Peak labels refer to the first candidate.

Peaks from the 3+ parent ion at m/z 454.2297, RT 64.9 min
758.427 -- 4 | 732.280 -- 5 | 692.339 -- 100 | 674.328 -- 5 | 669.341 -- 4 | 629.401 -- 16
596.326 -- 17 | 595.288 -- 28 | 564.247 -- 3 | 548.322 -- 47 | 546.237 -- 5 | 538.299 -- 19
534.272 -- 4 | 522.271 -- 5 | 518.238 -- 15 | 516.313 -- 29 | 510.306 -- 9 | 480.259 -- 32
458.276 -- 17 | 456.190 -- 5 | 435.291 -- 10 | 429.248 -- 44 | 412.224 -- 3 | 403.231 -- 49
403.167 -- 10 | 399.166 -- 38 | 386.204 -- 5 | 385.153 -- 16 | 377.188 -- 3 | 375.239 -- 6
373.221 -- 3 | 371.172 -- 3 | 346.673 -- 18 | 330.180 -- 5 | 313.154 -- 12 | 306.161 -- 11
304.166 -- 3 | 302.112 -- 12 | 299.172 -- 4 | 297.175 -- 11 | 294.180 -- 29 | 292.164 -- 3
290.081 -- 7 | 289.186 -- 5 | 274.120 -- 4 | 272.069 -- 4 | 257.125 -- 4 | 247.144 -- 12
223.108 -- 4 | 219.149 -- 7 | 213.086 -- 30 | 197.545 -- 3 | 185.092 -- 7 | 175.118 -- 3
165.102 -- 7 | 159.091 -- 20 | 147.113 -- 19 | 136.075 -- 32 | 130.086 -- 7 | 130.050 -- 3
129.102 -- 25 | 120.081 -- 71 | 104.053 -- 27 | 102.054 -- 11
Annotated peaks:
- immonium M, 104.053
- immonium F, 120.081
- y1-18, 129.102
- y1-17, 130.086
- immonium Y, 136.075
- y1, 147.113
- immonium W, 159.091
- internal PD-28, 185.092
- internal PD, 213.086
- internal VF-28, 219.149
- internal VF, 247.144
- internal DW-28, 274.120
- b2, 292.164
- y2, 294.180
- internal DW, 302.112
- y5(2+), 346.673
- b3-18, 373.221
- internal KVF, 375.239
- internal PDW, 399.166
- y3, 480.259
- a4, 510.306
- b4, 538.299
- internal PDWF, 546.237
- y4, 595.288
- b5, 669.341
- y5-18, 674.328
- y5, 692.339
Interpretation: YKVFMPDWFK (very strong)
Modified residues: none; Monoisotopic mass: 1359.6686 Da; Explained intensity: 58%; Protein match: Dienelactone hydrolase domain-containing protein (SMACR_05023, A0A8S9A2Q1); Species: Sordaria macrospora

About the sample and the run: Origin (species): Sordaria macrospora. Experimental condition: strain: R19027 (wild type); genotype: wild type; genome: PRJNA391581; material: mycelium; time: 7 days; medium: BMM liquid medium; method: trypsin digestion, pH 8. Cleavage enzyme: trypsin.